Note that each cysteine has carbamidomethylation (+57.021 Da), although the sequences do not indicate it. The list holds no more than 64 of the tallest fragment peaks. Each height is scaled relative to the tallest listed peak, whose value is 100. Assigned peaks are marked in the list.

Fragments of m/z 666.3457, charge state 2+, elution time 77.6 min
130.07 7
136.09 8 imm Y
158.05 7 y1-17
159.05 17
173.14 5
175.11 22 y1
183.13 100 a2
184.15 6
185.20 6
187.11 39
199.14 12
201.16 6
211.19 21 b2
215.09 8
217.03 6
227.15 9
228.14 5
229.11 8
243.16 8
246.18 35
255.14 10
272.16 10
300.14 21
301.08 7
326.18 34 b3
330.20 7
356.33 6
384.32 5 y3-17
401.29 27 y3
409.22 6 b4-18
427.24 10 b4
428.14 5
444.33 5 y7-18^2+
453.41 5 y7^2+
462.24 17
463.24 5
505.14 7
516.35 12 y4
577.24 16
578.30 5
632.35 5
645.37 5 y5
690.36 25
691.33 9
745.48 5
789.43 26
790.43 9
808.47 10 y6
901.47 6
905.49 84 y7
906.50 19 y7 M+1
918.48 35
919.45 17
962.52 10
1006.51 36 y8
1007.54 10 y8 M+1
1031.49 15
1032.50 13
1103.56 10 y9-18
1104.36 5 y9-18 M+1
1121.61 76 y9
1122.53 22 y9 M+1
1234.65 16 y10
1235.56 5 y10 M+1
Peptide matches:
  PIDTPYEDLLR, 0.99
Molecular formula: C60H94N14O20 | Theoretical neutral mass: 1330.6769 Da | Mass error: -0.0 ppm | Intensity explained: 54% | Cleavages seen: 9 of 10 | Observed mass: 1330.677 Da | Stretches of unproven order: none

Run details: The sample was sourced from Mycolicibacterium smegmatis. Sample details: material: whole cells; medium: Middlebrook 7H9; time: mid-exponential phase (OD600 0.8); genotype: nagA deletion mutant. The digestion used trypsin. MS/MS acquired on Orbitrap Fusion. MS2 resolution: low (0.5 m/z tolerance).